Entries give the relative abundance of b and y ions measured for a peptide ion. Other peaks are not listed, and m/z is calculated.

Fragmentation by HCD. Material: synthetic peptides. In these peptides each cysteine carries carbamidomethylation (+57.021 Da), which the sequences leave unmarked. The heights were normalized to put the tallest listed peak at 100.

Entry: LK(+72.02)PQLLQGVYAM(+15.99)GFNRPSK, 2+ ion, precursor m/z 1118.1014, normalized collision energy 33
314.207 85 [b2]
331.198 39 [y3]
539.319 38 [b4]
652.403 33 [b5]
805.432 31 [y7]
961.501 60 [y17++]
1186.567 80 [y10]
1342.657 100 [y12]
1470.716 56 [y13]
1696.884 37 [y15]

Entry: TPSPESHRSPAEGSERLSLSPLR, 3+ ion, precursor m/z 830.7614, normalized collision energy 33
175.119 25 [y1]
199.108 6 [b2]
286.140 5 [b3]
288.203 3 [y2]
336.706 5 [y6++]
383.193 10 [b4]
393.248 6 [y7++]
472.288 82 [y4]
672.404 100 [y6]
785.488 76 [y7]
1146.588 2 [y21++]

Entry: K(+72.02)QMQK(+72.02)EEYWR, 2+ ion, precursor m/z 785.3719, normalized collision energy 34
175.119 82 [y1]
329.182 63 [b2]
361.198 15 [y2]
460.222 26 [b3]
524.262 23 [y3]
653.304 19 [y4]
782.347 30 [y5]
982.463 35 [y6]
1110.521 27 [y7]
1241.562 100 [y8]
1369.620 14 [y9]

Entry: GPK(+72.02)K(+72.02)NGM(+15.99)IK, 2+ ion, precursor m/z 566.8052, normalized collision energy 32
147.113 100 [y1]
155.081 37 [b2]
260.197 18 [y2]
355.198 76 [b3]
363.693 5 [b6++]
407.232 10 [y3]
464.254 23 [y4]
489.768 10 [y7++]
538.294 59 [y8++]
555.314 15 [b4]
578.297 28 [y5]
669.357 5 [b5]
726.378 5 [b6]
778.413 54 [y6]
873.413 6 [b7]
978.529 19 [y7]

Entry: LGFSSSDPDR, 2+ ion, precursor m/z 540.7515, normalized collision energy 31
171.113 15 [b2]
175.119 77 [y1]
295.132 11 [y5++]
318.181 12 [b3]
387.199 100 [y3]
405.213 8 [b4]
492.245 2 [b5]
502.226 5 [y4]
589.258 12 [y5]
676.290 38 [y6]
763.322 74 [y7]
906.384 2 [b9]
910.390 9 [y8]
967.412 41 [y9]

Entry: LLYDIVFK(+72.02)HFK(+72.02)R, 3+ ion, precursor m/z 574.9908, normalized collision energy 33
175.119 20 [y1]
227.175 32 [b2]
330.185 5 [y4++]
375.235 14 [y2]
430.243 8 [y5++]
503.777 30 [y6++]
505.266 3 [b4]
522.303 23 [y3]
553.311 30 [y7++]
609.853 26 [y8++]
659.362 71 [y4]
667.367 29 [y9++]
748.898 39 [y10++]
805.440 8 [y11++]
859.478 50 [y5]
1006.547 100 [y6]
1105.615 36 [y7]
1218.699 9 [y8]
1333.726 9 [y9]

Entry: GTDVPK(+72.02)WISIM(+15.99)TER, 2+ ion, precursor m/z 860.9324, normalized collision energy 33
159.076 11 [b2]
175.119 46 [y1]
274.103 100 [b3]
304.162 5 [y2]
373.172 12 [b4]
405.209 14 [y3]
485.256 21 [b8++]
552.245 11 [y4]
665.329 7 [y5]
674.850 13 [y10++]
752.361 56 [y6]
865.445 38 [y7]
1051.524 43 [y8]
1251.640 7 [y9]
1348.693 28 [y10]

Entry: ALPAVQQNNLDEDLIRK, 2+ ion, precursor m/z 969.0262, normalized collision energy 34
147.113 11 [y1]
185.128 10 [b2]
282.181 20 [b3]
303.214 15 [y2]
353.218 23 [b4]
416.298 6 [y3]
452.287 10 [b5]
529.382 26 [y4]
580.345 4 [b6]
644.409 13 [y5]
743.386 11 [y12++]
773.452 30 [y6]
792.921 14 [y13++]
876.966 100 [y15++]
888.479 29 [y7]
1001.563 14 [y8]
1115.605 21 [y9]
1229.648 51 [y10]
1357.707 42 [y11]
1485.766 55 [y12]
1584.834 24 [y13]
1655.871 12 [y14]
1752.924 8 [y15]

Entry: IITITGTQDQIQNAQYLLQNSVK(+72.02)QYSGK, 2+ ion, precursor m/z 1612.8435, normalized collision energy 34
147.113 6 [y1]
204.134 13 [y2]
227.175 26 [b2]
291.166 45 [y3]
328.223 37 [b3]
441.307 6 [b4]
454.230 67 [y4]
542.355 10 [b5]
582.288 42 [y5]
700.424 5 [b7]
782.404 100 [y6]
881.473 23 [y7]
943.509 6 [b9]
968.505 46 [y8]
1071.568 17 [b10]
1082.548 58 [y9]
1184.652 5 [b11]
1210.606 35 [y10]
1323.690 51 [y11]
1436.774 41 [y12]
1497.791 6 [b14]
1599.838 24 [y13]
1727.896 9 [y14]
1798.933 7 [y15]
1912.976 7 [y16]